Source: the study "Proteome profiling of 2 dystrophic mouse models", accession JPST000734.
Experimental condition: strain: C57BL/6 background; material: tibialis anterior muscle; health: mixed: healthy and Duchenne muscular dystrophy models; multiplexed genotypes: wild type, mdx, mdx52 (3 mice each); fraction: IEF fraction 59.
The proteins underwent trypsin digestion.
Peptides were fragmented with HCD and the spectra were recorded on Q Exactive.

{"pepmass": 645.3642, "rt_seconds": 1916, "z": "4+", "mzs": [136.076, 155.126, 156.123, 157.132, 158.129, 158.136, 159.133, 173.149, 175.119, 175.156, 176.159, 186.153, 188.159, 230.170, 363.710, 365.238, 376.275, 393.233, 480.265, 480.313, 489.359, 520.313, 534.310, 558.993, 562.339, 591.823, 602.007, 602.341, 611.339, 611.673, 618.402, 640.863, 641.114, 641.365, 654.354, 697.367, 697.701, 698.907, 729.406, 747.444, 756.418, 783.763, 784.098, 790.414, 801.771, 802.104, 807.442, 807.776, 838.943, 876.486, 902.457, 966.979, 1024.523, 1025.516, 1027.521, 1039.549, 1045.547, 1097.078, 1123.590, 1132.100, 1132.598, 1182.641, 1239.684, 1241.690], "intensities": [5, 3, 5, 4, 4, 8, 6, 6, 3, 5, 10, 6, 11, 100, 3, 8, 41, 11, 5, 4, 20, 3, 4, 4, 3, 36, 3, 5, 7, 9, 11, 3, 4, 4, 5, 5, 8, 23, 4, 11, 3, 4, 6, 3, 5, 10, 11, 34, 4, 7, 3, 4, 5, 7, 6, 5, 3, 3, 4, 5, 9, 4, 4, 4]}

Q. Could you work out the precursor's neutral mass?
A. Result 2577.428 Da; calc: (m/z − 1.00728) × 4.

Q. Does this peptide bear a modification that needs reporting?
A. Yes, report a TMT 6/10/11-plex tag on the N-terminus, a TMT 6/10/11-plex tag on K4, a TMT 6/10/11-plex tag on K7 and a TMT 6/10/11-plex tag on K13.

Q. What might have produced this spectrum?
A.
1. (tmt)-YSTK(tmt)EDK(tmt)YEEEIK(tmt) 99%

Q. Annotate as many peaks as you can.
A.
136.076  Imm-Y
230.170  whole tag
365.238  a(1)
376.275  y(1)
393.233  b(1)
480.265  b(2)
489.359  y(2)
534.310  b(5)²⁺
591.823  b(6)²⁺
611.339  b(9)³⁺
611.673  b(9)³⁺ 13C
618.402  y(3)
640.863  p-H2O⁴⁺
641.114  p-NH3⁴⁺
641.365  p-NH3⁴⁺ 13C
654.354  b(10)³⁺
697.367  b(11)³⁺
697.701  b(11)³⁺ 13C
698.907  y(7)²⁺
729.406  y(12)³⁺
747.444  y(4)
756.418  y(8)²⁺
876.486  y(5)
1039.549  y(6)
1045.547  b(11)²⁺
1182.641  b(6)

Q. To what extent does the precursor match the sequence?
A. Since the calculated m/z is 645.3660, the error works out to -2.8 ppm.

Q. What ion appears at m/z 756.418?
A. Identity of m/z 756.418: y(8)²⁺ - the last 8 residues (DKYEEEIK), charge 2+.

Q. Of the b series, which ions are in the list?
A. b1, b2, b5, b6, b9, b10 and b11.

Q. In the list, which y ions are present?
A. y1, y2, y3, y4, y5, y6, y7, y8 and y12.